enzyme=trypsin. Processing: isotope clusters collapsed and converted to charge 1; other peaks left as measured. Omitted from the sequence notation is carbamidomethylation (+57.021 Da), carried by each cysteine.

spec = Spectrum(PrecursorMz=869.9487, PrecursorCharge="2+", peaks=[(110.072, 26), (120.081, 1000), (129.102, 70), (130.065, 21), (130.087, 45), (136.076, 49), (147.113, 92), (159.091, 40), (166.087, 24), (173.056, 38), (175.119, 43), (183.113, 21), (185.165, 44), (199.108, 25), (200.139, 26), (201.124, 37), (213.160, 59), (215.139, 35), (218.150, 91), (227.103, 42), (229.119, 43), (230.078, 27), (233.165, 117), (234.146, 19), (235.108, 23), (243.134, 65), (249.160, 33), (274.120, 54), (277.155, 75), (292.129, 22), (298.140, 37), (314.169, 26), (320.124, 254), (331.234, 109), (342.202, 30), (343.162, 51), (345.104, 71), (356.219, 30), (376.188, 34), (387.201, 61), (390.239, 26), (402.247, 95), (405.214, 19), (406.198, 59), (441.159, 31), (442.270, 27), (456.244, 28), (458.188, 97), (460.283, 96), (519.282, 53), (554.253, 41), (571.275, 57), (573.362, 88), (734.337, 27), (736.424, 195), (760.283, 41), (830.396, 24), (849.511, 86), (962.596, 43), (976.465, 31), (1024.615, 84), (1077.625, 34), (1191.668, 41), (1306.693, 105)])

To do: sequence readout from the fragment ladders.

Since the precursor at m/z 869.9487 has charge 2+, its neutral mass is 1737.883 Da.

y ions read from the C-terminal end; the starting point is water plus a proton (19.018):
y1 147.113: +128.095 = K
y2 218.150: +71.037 = A
y3 331.234: +113.084 = L/I
y4 460.283: +129.049 = E
y5 573.362: +113.079 = L/I
y6 736.424: +163.062 = Y
y7 849.511: +113.087 = L/I
y8 962.596: +113.085 = L/I
y9 1077.625: +115.029 = D
y10 1191.668: +114.043 = N
y11 1306.693: +115.025 = D
MH+ minus the last y ion: 432.20 = a gap of unknown composition

Take a proton (1.007) as the start and read the b series from the N-terminus:
b2 173.056: +172.049 = maybe D + G; order not shown
b3 320.124: +147.068 = F

b 320.124 plus y 1306.693 differs from the neutral mass plus two protons by 113.08 = L/I

Together the steps give (172.049 Da)FLDNDLLYLELAK, with each open stretch written as its mass. Mass does not tell L from I, so L stands for either.

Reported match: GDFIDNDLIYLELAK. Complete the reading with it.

Gap 172.049 -> GD (172.048)
The peptide's calculated mass is 1737.883 Da.

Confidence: confident
Annotation: 120.081 = imm F; 320.124 = b3; 736.424 = y6; 331.234 = y3; 1306.693 = y11; 458.188 = IDND internal; 460.283 = y4; 147.113 = y1; 218.150 = y2; 573.362 = y5; 849.511 = y7; 277.155 = IY internal; 345.104 = DND internal; 129.102 = y1-18; 243.134 = LE internal; 406.198 = YLE internal; 519.282 = IYLE internal; 343.162 = IDN internal; 136.076 = imm Y; 130.087 = y1-17; 962.596 = y8; 229.119 = ID internal; 760.283 = b7-17; 1191.668 = y10; 173.056 = b2; 201.124 = y2-17; 215.139 = LE-28 internal; 376.188 = DFI internal; 1077.625 = y9; 249.160 = IY-28 internal; 342.202 = DLI internal; 356.219 = LEL internal; 456.244 = NDLI internal; 230.078 = DN internal; 442.270 = y4-18; 390.239 = LIY internal; 200.139 = y2-18; 314.169 = ELA internal; 292.129 = a3